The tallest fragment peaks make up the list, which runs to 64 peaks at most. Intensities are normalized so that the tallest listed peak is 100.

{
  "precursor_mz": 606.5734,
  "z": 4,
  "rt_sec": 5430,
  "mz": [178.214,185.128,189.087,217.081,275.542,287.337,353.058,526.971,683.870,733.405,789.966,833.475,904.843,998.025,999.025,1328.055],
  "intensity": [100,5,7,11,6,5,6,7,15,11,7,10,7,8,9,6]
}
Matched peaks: 683.870 (y10++), 733.405 (y11++), 526.971 (y12+++), 998.025 (y16++), 217.081 (b2), 189.087 (a2)
Candidate sequences:
1. SEVLAEESIVC[+57.0215]LQK[+114.0429]ALNHLR [90%]
Modified residues: carbamidomethylation on C11 and a diglycine remnant of ubiquitin on K14
Intensity explained: 27%
Cleavages seen: 5 of 19
Protein match: Protein regulator of cytokinesis 1 (PRC1, O43663)
Residues: 4-23
Organism: Homo sapiens
Measured neutral mass: 2422.264 Da
Residues whose order the peaks leave open: S1-E2, V3-L4, A5-S8, C11-R20

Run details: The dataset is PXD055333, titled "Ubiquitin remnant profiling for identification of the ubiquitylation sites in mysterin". Sample source (organism): Homo sapiens. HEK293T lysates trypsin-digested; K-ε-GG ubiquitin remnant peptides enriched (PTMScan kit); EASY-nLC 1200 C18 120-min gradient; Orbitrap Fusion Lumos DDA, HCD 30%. The sample was digested using trypsin. The fragmentation method was HCD, and the measurements were made on Orbitrap Fusion Lumos.